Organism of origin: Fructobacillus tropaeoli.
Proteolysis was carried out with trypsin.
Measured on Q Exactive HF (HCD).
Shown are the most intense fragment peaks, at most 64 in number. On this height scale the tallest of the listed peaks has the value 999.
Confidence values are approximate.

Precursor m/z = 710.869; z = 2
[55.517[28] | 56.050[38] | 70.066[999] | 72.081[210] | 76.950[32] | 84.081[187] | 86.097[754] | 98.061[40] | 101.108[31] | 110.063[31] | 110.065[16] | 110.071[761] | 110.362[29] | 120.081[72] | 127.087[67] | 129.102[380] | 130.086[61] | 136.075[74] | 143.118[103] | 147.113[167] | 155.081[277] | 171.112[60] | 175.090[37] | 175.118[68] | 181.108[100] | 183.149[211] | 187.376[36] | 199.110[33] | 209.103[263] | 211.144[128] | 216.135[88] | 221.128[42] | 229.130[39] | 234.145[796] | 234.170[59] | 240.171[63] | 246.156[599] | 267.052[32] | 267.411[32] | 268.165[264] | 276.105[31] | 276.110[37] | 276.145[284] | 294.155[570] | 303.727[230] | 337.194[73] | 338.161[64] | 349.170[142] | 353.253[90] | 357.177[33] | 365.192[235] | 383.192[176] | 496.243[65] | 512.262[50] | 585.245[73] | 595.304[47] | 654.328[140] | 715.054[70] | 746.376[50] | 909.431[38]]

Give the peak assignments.
147.113  y1 +K
234.145  y2 +S
349.170  y3 +D
496.243  y4 +F
595.304  y5 +V
654.328  y12^2
211.144  b2 +IP
268.165  b3 +G
129.102  y1-H2O
130.086  y1-NH3
216.135  y2-H2O
183.149  a2
240.171  a3
127.087  internal-PG-CO
143.118  internal-GI-CO
155.081  internal-PG
171.112  internal-GI
383.192  internal-PGID
70.066  Imm-P
72.081  Imm-V
84.081  Imm-K-NH3
86.097  Imm-L/I
101.108  Imm-K
120.081  Imm-F

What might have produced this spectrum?
* IPGIDSDKVFDSK: 99%
Likely co-fragmented peptide: GVHAFYNLSADAR (2+, m/z 710.85): y1 175.118, y2 246.156, b3 294.155, b4 365.192, b5 512.262, y7 746.376